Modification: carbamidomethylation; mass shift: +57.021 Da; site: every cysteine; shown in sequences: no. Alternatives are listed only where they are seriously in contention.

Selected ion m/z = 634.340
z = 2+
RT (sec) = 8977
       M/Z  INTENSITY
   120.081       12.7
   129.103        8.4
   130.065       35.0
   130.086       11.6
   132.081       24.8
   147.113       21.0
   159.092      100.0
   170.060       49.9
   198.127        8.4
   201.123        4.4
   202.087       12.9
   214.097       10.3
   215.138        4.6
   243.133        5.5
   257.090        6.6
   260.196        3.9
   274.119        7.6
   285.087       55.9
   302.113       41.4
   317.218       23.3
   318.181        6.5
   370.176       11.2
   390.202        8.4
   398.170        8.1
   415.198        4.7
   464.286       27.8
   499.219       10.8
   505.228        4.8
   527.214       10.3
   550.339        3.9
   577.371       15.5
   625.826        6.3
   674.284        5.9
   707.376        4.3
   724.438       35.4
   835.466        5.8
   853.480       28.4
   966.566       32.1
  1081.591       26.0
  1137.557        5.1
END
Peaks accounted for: y1 (147.113); y2 (260.196); y3 (317.218); y4 (464.286); y5 (577.371); y6 (724.438); y7 (853.480); y8 (966.566); y9 (1081.591); b2 (302.113); b3 (415.198); y1-H2O (129.103); y1-NH3 (130.086); y7-H2O (835.466); a2 (274.119); prec-NH3^2+ (625.826); int LE-CO (215.138); int LE (243.133); int LFG (318.181); int LEF (390.202); int DLEF (505.228); immonium F (120.081); immonium W (159.092)
Best match: WDLEFLFGIK
Posterior probability: 99%
Modified residues: none
Formula: C64H90N12O15
Bonds covered: 9 of 9
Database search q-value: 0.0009
From protein: Vitellogenin (NEMVEDRAFT_v1g205229, A7S177)
Position in protein: 1194-1203
Precursor neutral mass: 1266.665 Da
Order not fixed by the main ion series: none

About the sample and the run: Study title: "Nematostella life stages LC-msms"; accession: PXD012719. Sample source (organism): Nematostella vectensis. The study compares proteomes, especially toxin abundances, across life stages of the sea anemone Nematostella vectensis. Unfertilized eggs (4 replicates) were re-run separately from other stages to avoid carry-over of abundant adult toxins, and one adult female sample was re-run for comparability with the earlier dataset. The enzyme used for digestion was trypsin. MS instrument: Q Exactive | fragmentation: HCD.